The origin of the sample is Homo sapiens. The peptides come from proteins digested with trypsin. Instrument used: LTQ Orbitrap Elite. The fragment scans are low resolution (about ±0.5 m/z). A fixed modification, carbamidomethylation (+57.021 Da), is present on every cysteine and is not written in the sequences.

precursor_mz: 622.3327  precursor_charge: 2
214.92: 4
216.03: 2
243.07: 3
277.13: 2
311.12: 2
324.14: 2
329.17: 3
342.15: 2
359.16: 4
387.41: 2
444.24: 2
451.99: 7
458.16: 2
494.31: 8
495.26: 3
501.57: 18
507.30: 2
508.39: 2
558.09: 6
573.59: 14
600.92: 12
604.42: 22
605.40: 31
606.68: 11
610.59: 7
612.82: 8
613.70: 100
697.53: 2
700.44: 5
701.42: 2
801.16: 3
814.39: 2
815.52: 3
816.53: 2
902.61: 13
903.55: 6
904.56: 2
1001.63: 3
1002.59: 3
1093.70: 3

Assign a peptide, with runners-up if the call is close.
- ELVSDANQHVK(+4.03) 99%

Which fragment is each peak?
243.07 = b2 | 324.14 = b3-H2O | 387.41 = y3 | 451.99 = y8++ | 501.57 = y9++ | 558.09 = y10++ | 613.70 = p-H2O++ | 700.44 = y6 | 815.52 = y7 | 816.53 = y7 13C | 902.61 = y8 | 903.55 = y8 13C | 1001.63 = y9 | 1093.70 = b10

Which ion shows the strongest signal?
The annotation at m/z 613.70 is p-H2O++, which stands for the whole peptide after loss of water.